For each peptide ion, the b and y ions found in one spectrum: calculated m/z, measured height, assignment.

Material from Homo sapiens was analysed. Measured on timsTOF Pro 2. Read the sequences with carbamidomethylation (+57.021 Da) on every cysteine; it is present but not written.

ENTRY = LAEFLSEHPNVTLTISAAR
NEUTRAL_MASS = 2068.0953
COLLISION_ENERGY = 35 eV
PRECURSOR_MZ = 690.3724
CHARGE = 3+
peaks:
314.171 ... 396 b_3
317.193 ... 750 y_3
404.225 ... 404 y_4
461.239 ... 50 b_4
517.309 ... 583 y_5
571.830 ... 529 y_11^2+
574.324 ... 479 b_5
618.357 ... 596 y_6
619.314 ... 558 b_11^2+
640.359 ... 363 y_12^2+
661.356 ... 562 b_6
669.838 ... 696 b_12^2+
731.441 ... 254 y_7
748.397 ... 646 y_14^2+
804.939 ... 783 y_15^2+
832.489 ... 233 y_8
878.473 ... 592 y_16^2+
912.481 ... 283 b_17^2+
931.557 ... 392 y_9
942.994 ... 1000 y_17^2+
978.513 ... 300 y_18^2+
1024.510 ... 483 b_9
1045.600 ... 267 y_10
1138.553 ... 358 b_10
1142.653 ... 821 y_11
1237.621 ... 246 b_11
1279.712 ... 346 y_12
1338.669 ... 392 b_12
END

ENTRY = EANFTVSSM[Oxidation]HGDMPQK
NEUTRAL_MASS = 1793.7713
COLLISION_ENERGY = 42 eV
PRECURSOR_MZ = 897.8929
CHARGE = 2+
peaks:
315.130 ... 713 b_3
503.265 ... 888 y_4
563.246 ... 755 b_5
662.314 ... 657 b_6
675.313 ... 797 y_6
812.372 ... 378 y_7
959.407 ... 692 y_8
1046.439 ... 797 y_9
1133.471 ... 482 y_10
1177.494 ... 965 b_11
1232.540 ... 608 y_11
1292.521 ... 734 b_12
1333.588 ... 1000 y_12
1423.562 ... 524 b_13
END

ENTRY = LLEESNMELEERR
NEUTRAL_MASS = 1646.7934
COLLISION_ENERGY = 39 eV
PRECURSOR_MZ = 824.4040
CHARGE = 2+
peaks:
356.218 ... 448 b_3
686.336 ... 1000 b_6
817.376 ... 234 b_7
831.432 ... 473 y_6
962.472 ... 358 y_7
1076.515 ... 527 y_8
1292.590 ... 244 y_10
1421.633 ... 512 y_11
END

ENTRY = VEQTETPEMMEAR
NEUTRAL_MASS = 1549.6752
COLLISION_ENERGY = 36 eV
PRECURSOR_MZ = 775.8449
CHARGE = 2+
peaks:
357.177 ... 531 b_3
375.199 ... 665 y_3
458.225 ... 741 b_4
506.239 ... 1000 y_4
587.267 ... 330 b_5
688.315 ... 482 b_6
863.375 ... 303 y_7
964.423 ... 406 y_8
1194.513 ... 326 y_10
END